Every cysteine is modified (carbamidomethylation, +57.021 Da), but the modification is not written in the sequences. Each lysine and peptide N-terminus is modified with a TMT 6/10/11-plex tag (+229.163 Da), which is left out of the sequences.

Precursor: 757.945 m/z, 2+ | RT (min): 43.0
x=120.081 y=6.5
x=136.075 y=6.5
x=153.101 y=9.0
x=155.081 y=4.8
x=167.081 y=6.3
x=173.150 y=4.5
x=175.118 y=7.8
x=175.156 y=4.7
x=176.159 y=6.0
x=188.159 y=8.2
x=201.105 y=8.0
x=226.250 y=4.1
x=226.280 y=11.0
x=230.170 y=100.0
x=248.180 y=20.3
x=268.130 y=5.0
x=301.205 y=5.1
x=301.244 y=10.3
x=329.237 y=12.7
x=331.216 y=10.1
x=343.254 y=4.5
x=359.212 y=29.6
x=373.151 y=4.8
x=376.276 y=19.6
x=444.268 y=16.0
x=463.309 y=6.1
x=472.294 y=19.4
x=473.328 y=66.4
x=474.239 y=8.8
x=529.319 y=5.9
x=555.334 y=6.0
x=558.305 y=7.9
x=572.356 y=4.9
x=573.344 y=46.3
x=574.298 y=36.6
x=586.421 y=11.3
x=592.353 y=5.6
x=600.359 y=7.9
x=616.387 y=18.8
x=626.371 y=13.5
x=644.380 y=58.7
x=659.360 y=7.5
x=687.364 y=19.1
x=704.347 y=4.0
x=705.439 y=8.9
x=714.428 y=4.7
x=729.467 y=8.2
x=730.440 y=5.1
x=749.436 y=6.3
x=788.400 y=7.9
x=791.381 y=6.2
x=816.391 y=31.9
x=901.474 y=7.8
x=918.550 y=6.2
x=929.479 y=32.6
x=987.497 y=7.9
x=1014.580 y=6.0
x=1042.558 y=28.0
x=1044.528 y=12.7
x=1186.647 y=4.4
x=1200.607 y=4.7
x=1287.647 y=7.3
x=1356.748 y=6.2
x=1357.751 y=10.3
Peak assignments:
m/z 376.276: y1 +K
m/z 473.328: y2 +P
m/z 586.421: y3 +L
m/z 1186.647: y8
m/z 329.237: b1 +V
m/z 444.268: b2 +D
m/z 558.305: b3 +N
m/z 816.391: b5 +EE
m/z 929.479: b6 +L
m/z 1042.558: b7 +L
m/z 301.244: a1
m/z 788.400: a5
m/z 749.436: prec-17^2
m/z 230.170: cleaved tag
Peptide matches: {"VDNEELLPK": 0.99}
Modifications: only the fixed ones
Molecular formula: C62[13C]8H117N13[15N]2O21
Calculated mass: 1513.8758 Da
Intensity explained: 40%
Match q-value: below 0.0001
Protein: Disintegrin and metalloproteinase domain-containing protein 17 (ADAM17, P78536)
Position in protein: 189-197
Residues whose order the peaks leave open: none

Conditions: The specimen is from Homo sapiens. The sample: strain: SaOS-2; material: osteosarcoma cells; tmt mix: MST4 overexpression and empty vector control, three replicates each. Digestion: trypsin. The instrument in this experiment was Orbitrap Fusion; ions were fragmented by HCD.